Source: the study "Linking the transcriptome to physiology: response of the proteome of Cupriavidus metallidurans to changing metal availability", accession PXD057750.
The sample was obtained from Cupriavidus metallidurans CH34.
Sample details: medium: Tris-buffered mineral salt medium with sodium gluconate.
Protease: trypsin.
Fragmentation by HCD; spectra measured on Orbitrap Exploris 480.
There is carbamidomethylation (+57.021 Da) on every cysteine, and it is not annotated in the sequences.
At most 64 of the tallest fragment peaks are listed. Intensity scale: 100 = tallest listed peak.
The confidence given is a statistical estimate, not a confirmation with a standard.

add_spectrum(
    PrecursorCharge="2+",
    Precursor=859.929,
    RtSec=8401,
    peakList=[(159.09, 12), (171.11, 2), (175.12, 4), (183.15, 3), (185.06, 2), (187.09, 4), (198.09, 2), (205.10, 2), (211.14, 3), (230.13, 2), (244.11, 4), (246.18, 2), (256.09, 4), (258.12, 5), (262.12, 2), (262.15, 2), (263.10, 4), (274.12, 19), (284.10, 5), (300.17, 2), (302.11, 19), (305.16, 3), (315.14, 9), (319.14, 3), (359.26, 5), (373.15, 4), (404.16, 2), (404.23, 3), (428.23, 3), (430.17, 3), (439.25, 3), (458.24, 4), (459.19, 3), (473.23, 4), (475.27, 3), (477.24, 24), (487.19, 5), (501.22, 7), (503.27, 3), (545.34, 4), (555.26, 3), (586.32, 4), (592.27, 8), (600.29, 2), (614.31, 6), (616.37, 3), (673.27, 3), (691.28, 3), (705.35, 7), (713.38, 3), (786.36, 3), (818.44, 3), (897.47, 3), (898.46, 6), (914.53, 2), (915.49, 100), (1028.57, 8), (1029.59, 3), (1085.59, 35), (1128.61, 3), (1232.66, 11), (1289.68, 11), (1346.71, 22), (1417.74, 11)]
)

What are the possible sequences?
#1 DWAGGFGLPLLDSQSR	high

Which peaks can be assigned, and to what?
imm(W)	159.09
GL internal	171.11
y(1)	175.12
LP-CO internal	183.15
GF internal	205.10
LP internal	211.14
WA-CO internal	230.13
WA internal	258.12
GGF internal	262.12
y(2)	262.15
a(2)	274.12
b(2)-H2O	284.10
b(2)	302.11
WAG internal	315.14
GGFG internal	319.14
b(3)	373.15
b(4)	430.17
PLLD internal	439.25
y(8)^2+	458.24
y(4)	477.24
b(5)	487.19
y(5)	592.27
b(7)-H2O	673.27
b(7)	691.28
y(6)	705.35
b(8)-H2O	786.36
y(7)	818.44
y(8)-H2O	897.47
y(8)-NH3	898.46
y(8)	915.49
y(9)	1028.57
y(10)	1085.59
y(11)	1232.66
y(12)	1289.68
y(13)	1346.71
y(14)	1417.74

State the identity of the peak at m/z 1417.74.
m/z: 1417.74 | Ion: y(14) | Description: the last 14 residues (AGGFGLPLLDSQSR), charge 1+

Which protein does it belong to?
Probable septum site-determining protein MinC (minC, Q1LSF5), residues 91 to 106.